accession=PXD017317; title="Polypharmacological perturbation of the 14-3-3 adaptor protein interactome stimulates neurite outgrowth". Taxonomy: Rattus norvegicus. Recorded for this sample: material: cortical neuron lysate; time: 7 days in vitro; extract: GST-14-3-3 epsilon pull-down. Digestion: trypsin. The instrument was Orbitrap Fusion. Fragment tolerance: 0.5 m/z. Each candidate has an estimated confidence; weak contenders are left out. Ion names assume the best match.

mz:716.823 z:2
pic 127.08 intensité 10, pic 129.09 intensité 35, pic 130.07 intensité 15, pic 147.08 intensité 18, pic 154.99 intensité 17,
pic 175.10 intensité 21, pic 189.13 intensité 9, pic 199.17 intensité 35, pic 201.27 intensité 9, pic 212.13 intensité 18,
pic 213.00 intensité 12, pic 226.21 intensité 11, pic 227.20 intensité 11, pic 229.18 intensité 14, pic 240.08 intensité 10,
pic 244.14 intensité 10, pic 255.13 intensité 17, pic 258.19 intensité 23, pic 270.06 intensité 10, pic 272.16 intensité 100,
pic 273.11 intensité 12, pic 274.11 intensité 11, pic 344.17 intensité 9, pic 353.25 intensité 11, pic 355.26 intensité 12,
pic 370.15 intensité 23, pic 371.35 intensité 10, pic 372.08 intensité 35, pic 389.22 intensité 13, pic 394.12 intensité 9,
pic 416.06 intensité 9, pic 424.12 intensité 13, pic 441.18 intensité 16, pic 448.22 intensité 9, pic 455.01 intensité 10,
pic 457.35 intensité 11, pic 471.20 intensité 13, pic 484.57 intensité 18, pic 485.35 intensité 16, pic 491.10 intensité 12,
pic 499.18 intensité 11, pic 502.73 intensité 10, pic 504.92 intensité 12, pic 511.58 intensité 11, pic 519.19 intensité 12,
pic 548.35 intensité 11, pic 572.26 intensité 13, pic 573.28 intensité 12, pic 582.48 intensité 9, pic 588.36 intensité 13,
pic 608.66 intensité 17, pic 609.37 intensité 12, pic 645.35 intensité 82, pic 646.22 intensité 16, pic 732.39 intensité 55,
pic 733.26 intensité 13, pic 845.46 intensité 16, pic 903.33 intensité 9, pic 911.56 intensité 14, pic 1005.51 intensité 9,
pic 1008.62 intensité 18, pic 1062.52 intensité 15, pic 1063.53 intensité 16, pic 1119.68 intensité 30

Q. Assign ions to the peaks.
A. y1 +K at 147.08, y5 at 548.35, y6 +P at 645.35, y7 +S at 732.39, y8 +I at 845.46, y9 +C[Carbamidomethyl] at 1005.51, y10 +G at 1062.52, y11 +G at 1119.68, b6 at 588.36, y1-H2O at 129.09, y2-H2O at 258.19, b2-H2O at 199.17, b4-H2O at 353.25, a2 at 189.13, y6 isotope at 646.22, y7 isotope at 733.26

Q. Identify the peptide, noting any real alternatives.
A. ESPGGC[Carbamidomethyl]ISPGSQEK
Posterior probability: 0.99

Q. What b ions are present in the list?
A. b6.

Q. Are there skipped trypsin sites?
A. No missed cleavages.

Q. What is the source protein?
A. Microtubule-associated protein 9 (Map9, D3ZAG3), residues 250 to 263 (other genes whose proteins hold it: 1).